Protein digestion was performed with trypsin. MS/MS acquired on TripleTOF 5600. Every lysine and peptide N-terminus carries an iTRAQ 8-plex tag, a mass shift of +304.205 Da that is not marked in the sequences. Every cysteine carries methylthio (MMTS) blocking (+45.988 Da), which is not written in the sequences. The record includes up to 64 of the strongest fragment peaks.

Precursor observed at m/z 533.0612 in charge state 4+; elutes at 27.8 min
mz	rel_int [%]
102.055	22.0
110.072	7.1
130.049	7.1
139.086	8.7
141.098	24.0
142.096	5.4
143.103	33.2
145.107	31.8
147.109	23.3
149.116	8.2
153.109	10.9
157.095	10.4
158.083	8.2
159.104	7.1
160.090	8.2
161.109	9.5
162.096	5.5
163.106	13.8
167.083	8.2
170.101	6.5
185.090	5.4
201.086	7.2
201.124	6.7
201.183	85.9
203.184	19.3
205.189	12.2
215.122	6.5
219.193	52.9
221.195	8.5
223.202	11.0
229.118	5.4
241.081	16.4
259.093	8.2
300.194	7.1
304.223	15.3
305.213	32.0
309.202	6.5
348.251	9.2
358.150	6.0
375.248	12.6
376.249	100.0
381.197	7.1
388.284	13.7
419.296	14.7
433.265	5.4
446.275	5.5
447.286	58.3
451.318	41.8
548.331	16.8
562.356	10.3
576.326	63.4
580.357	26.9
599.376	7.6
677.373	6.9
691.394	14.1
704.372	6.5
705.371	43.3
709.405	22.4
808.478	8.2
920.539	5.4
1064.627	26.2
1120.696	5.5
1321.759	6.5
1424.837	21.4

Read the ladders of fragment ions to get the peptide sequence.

The precursor ion at m/z 533.0612 carries charge 4+, so its neutral mass is 2128.216 Da.

y ions in order from the C-terminus, measured from water plus a proton (19.018):
y1 451.318: +432.300 = K(+304.21)
y2 580.357: +129.039 = E
y3 709.405: +129.048 = E
y4 808.478: +99.073 = V
Last y ion to whole peptide (MH+): 1320.74 = residues left unassigned

b-ion ladder, read starting at the N-terminus, from a single proton (1.007):
b1 376.249: +375.242 = A with the terminal +304.21
b2 447.286: +71.037 = A
b3 576.326: +129.040 = E
b4 705.371: +129.045 = E
b? 1321.759: +616.388 = residues left unassigned

That gives AAEE<gap 616.388>VEEK; these steps do not settle the rest.

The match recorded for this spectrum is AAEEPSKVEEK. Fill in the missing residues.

- PSK(+304.21): calculated 616.385, observed 616.388
Whole peptide: calculated 2128.214 Da, measured 2128.216.

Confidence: 99%
Fragment ions:
102.055  imm E
157.095  int PS-CO
185.090  int PS
201.086  int AE
201.124  int VE-CO
229.118  int VE
241.081  int EE-H2O
259.093  int EE
305.213  intact tag
348.251  a1
376.249  b1
419.296  a2
447.286  b2
451.318  y1
548.331  a3
562.356  y2-H2O
576.326  b3
580.357  y2
677.373  a4
691.394  y3-H2O
705.371  b4
709.405  y3
808.478  y4
1321.759  b7
1424.837  y7